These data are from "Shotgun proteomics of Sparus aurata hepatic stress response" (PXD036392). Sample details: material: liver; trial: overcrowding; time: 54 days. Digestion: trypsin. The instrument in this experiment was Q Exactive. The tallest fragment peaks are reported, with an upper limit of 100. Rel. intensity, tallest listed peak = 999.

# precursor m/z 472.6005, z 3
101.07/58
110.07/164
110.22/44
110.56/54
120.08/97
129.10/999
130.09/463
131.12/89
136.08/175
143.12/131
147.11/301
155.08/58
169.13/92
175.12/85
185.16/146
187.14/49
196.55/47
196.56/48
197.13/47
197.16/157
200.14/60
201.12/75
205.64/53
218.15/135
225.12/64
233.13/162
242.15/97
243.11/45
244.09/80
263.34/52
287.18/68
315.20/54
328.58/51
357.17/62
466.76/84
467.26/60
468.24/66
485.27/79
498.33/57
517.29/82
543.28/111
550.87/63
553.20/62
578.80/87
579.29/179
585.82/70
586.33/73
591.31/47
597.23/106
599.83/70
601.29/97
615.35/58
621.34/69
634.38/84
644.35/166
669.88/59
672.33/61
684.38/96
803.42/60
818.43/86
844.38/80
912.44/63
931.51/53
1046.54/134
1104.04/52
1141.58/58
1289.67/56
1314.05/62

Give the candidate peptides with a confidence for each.
KLQDLTDRDLAK
Match probability: 99%
Alternative assignments: -

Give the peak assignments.
147.11 is y(1), 218.15 is y(2), 818.43 is y(7), 931.51 is y(8), 1046.54 is y(9), 644.35 is y(11)++, 485.27 is b(4), 543.28 is b(9)++, 599.83 is b(10)++, 129.10 is y(1)-H2O, 130.09 is y(1)-NH3, 200.14 is y(2)-H2O, 201.12 is y(2)-NH3, 578.80 is y(10)-H2O++, 579.29 is y(10)-NH3++, 467.26 is b(4)-H2O, 468.24 is b(4)-NH3, 591.31 is b(10)-NH3++, 357.17 is int LQD, 101.07 is imm(Q)